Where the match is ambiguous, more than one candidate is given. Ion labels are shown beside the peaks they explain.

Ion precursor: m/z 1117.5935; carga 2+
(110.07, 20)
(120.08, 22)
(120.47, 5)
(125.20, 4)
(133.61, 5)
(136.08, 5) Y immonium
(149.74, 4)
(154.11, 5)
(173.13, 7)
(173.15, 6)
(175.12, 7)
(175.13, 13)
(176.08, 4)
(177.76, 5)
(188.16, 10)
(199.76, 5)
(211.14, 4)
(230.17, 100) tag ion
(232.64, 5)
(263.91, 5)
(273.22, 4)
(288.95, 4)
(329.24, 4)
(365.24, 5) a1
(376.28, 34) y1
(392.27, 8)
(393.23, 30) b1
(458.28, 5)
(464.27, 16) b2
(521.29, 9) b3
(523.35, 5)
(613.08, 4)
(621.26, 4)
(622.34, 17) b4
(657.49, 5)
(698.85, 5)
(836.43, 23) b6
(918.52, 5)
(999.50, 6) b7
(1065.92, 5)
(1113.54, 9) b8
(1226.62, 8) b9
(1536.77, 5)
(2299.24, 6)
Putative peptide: (+229.16)-YAGTVDYNIM(+15.99)GWLEK(+229.16) (likely, 70%); (+229.16)-YAGTVDYNIMGW(+15.99)LEK(+229.16) (long shot, 15%)
Too few site-determining ions to place the modification firmly.
Protein match: Myosin-6 (Myh6, Q02566)
Location: 583-597
Organism: Mus musculus

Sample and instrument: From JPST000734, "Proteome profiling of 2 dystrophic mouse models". The sample derives from Mus musculus. The sample: strain: C57BL/6 background; material: tibialis anterior muscle; health: mixed: healthy and Duchenne muscular dystrophy models; time: 80 weeks of age; multiplexed genotypes: wild type, mdx, mdx52 (3 mice each); fraction: IEF fraction 31. For digestion, trypsin was used. Run on Q Exactive, fragmented with HCD.